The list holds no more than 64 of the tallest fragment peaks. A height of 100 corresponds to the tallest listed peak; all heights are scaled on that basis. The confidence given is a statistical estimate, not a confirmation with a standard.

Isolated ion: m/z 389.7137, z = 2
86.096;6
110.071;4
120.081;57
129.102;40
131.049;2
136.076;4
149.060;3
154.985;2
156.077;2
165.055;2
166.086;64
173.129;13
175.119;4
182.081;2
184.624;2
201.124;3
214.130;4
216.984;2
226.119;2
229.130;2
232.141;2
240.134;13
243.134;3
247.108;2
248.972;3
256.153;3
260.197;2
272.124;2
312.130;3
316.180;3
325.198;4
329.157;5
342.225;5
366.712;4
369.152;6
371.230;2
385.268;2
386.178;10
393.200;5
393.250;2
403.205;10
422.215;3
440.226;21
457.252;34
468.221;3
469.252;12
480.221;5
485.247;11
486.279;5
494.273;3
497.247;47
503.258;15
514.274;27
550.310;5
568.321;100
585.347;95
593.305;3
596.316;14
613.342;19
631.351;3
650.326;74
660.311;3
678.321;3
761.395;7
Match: KGRDGVF
Probability: 99%
Modified residues: none
Molecular formula: C34H55N11O10
Error: -0.6 ppm
Cleavages seen: 6 of 6
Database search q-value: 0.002
Measured neutral mass: 777.413 Da
Fragment assignments:
166.086,y1
593.305,y5
650.326,y6
342.225,b3
457.252,b4
229.130,b4^2
514.274,b5
613.342,b6
325.198,b3-17
440.226,b4-17
497.247,b5-17
596.316,b6-17
486.279,a5
585.347,a6
214.130,internal GR
272.124,internal DGV
329.157,internal GRD
386.178,internal GRDG
120.081,imm F

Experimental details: The sample was prepared from Caenorhabditis elegans. Conditions of this sample: strain: syp-4::ha(ie29); gfp::cosa-1(meIs8); genotype: HA-tagged SYP-4, GFP-tagged COSA-1; material: meiotic nuclei from germline; time: young adult (48 hours after L1); medium: peptone-enriched nematode growth medium with E. coli OP50; treatment: bait: anti-HA antibody (SYP-4::HA); extract: anti-HA immunoprecipitation, in-gel digestion. The digestion used chymotrypsin.